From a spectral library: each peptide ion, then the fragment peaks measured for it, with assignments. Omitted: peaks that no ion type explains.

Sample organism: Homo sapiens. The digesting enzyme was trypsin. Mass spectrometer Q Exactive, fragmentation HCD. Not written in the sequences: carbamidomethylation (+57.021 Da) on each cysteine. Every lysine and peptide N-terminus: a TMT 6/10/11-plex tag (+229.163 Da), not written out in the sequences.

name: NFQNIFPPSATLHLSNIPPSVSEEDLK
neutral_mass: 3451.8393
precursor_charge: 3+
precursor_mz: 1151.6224
productMz: [110.071, 120.081, 223.154, 230.169, 251.149, 282.144, 344.213, 352.198, 353.181, 376.275, 452.223, 454.229, 489.359, 491.281, 567.311, 604.383, 619.339, 665.357, 733.377, 733.423, 818.468, 846.465, 848.951, 905.491, 940.002, 949.007, 949.498, 965.539, 976.509, 993.533, 997.018, 997.519, 1006.027, 1048.566, 1117.580, 1135.596, 1232.651, 1311.687, 1328.694, 1329.706, 1345.707, 1446.741, 1559.840]
rel: [74, 7, 7, 25, 16, 5, 10, 4, 4, 21, 9, 16, 37, 7, 8, 9, 13, 13, 31, 4, 13, 46, 17, 5, 6, 6, 18, 8, 6, 100, 2, 5, 10, 6, 5, 6, 17, 7, 4, 75, 4, 8, 15]
annotation: ["imm(H)", "imm(F)", "LH-CO internal", "cleaved tag", "LH internal", "PPS internal", "b1", "TLH internal", "PPSA internal", "y1", "HLSN internal", "PPSAT internal", "y2", "b2", "PPSATL internal", "y3", "b3", "y10++", "b4", "y4", "a5", "b5", "b13++", "b14++", "b15-H2O++", "b15++", "y6", "a6", "b6-NH3", "b6", "b16-H2O++", "b16-NH3++", "b16++", "y7", "y8-H2O", "y8", "y9", "y10-H2O", "b10-NH3", "y10", "b10", "b11", "b12"]
Match probability: 99%